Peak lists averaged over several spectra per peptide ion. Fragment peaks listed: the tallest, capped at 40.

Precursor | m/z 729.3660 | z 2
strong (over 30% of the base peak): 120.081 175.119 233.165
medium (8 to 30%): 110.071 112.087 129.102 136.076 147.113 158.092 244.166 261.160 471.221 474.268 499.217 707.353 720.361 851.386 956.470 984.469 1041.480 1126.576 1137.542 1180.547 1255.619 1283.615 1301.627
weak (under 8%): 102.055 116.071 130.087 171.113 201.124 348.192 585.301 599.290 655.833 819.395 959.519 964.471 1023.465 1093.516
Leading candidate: FLSELTAAEGLER with a sodium ion in place of a proton (+21.982 Da) (unlocalised)
Match confidence: 99%
Alternative assignments: none close
Protein match: 2-oxoglutarate dehydrogenase E1 component (sucA, P0AFG3)
Taxon: Escherichia coli
Assigned peaks: {"175.119": "y1+", "120.081": "imm F", "233.165": "a2+", "1255.619": "a12+", "1180.547": "y11-NH3+", "720.361": "precursor-H2O++", "474.268": "y4+", "261.160": "b2+", "1283.615": "b12+", "956.470": "a9+", "1041.480": "b10+", "112.087": "imm R-NH3", "158.092": "y1-NH3+", "984.469": "b9+", "471.221": "a4+", "499.217": "b4+", "959.519": "y9+", "102.055": "imm E", "201.124": "internal LS", "585.301": "y5-H2O+", "655.833": "y12++", "171.113": "internal GL", "599.290": "y11++", "1093.516": "y10-NH3+", "348.192": "b3+"}

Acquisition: Sample source (organism): Escherichia coli. Ions fragmented via HCD.